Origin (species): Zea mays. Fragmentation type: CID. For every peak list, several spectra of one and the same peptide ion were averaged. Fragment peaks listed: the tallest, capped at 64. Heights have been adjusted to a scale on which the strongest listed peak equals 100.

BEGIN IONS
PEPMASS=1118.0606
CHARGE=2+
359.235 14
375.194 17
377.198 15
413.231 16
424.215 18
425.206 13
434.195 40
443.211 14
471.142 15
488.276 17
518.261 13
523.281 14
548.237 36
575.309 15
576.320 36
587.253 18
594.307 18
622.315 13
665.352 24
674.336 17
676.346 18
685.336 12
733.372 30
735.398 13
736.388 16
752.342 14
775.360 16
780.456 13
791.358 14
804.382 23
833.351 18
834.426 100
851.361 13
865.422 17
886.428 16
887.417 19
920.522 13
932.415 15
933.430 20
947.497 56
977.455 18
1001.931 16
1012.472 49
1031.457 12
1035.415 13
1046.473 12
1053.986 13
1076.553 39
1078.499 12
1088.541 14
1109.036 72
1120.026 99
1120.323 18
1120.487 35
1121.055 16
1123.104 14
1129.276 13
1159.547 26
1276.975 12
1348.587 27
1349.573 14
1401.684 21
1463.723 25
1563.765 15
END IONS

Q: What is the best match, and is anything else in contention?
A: IVAENFEENLEITGTSLEAR, firm, 99%

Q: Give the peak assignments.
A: 375.194 y3, 413.231 b4, 488.276 y4, 575.309 y5, 674.336 b6, 676.346 y6, 733.372 y7, 834.426 y8, 932.415 b8, 947.497 y9, 1046.473 b9, 1076.553 y10, 1109.036 precursor-H2O²⁺, 1159.547 b10, 1401.684 b12

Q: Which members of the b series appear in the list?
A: b4, b6, b8, b9, b10 and b12.